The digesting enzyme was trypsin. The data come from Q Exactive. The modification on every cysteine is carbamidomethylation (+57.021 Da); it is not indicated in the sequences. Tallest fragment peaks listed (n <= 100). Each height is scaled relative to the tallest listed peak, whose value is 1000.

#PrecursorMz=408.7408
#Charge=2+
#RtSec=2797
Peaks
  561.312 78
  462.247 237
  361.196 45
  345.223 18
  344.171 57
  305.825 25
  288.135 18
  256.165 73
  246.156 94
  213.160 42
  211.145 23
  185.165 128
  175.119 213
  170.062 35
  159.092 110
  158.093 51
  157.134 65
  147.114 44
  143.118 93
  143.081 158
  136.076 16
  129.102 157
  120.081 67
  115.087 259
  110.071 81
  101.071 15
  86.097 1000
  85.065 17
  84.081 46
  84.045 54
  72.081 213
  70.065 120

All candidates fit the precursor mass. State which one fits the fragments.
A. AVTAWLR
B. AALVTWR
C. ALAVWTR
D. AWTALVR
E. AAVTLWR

B: AALVTWR.

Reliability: high, 98%
Annotated peaks: 72.081: Imm-V, 86.097: Imm-L/I, 115.087: a2, 143.081: b2, 158.093: y1-NH3, 159.092: Imm-W, 175.119: y1, 185.165: internal LV-CO, 213.160: internal LV, 256.165: b3, 288.135: internal TW, 344.171: y2-NH3, 361.196: y2, 462.247: y3, 561.312: y4